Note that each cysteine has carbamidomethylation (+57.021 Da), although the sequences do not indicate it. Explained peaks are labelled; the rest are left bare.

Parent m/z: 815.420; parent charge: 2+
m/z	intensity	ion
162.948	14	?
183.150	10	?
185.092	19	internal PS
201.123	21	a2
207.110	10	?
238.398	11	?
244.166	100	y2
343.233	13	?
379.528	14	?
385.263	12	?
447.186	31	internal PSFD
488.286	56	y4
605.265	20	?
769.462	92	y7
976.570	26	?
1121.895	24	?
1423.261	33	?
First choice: DIPSFDWPIAPFPK
Match probability: 60%
Neutral mass: 1628.825 Da

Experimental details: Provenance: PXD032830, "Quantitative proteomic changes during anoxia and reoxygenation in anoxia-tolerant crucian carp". Experimental condition: organism: Carassius carassius. The digestion used trypsin. What were the spectra measured on? Q Exactive.